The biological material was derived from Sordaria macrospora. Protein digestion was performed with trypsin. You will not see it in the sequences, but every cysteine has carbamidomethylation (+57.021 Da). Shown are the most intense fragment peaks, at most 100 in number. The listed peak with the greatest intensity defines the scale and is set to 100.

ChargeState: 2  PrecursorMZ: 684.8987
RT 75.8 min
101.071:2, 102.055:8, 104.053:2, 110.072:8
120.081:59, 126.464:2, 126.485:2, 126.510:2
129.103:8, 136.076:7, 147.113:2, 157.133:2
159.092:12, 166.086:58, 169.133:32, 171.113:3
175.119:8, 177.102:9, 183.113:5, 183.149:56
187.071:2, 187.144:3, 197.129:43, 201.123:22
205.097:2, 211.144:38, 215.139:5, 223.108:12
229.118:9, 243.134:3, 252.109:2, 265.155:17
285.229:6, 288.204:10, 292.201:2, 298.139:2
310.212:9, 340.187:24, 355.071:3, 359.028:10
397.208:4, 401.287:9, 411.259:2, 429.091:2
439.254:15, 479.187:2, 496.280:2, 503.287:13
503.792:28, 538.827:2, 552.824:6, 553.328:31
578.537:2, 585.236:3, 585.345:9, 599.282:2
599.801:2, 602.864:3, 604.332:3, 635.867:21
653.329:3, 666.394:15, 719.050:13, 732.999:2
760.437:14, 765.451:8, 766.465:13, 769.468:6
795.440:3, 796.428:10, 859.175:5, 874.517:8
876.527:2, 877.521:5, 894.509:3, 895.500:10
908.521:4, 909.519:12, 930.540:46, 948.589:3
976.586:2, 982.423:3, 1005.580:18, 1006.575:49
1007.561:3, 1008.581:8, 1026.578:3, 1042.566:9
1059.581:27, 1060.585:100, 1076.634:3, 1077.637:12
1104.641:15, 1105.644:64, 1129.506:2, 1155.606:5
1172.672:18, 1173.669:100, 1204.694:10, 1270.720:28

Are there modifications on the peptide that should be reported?
None to report.

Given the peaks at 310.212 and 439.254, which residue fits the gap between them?
A residue mass of 129.043, that of glutamate (E), matches the observed gap of 129.042.

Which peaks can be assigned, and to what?
166.086 → y(1) +F
265.155 → y(2) +V
604.332 → y(5) +PIE
760.437 → y(6) +R
930.540 → y(8) +GI
1059.581 → y(9) +E
1172.672 → y(10) +L
197.129 → b(2) +VP
310.212 → b(3) +L
439.254 → b(4) +E
496.280 → b(5) +G
1104.641 → b(10)
552.824 → b(10)(2+)
1042.566 → y(9)-NH3
292.201 → b(3)-H2O
169.133 → a(2)
411.259 → a(4)
340.187 → internal PLE
397.208 → internal PLEG
666.394 → internal PLEGIR
102.055 → Imm-E
120.081 → Imm-F

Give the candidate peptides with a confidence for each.
VPLEGIRPIEVF (secure, 99%)

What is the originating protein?
Small COPII coat GTPase SAR1 (SMACR_06445, A0A8S8ZFW0), residues 157 to 168.

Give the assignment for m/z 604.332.
That peak, m/z 604.332, is y(5): the last 5 residues (PIEVF), charge 1+.

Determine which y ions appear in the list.
y1, y2, y5, y6, y8, y9 and y10.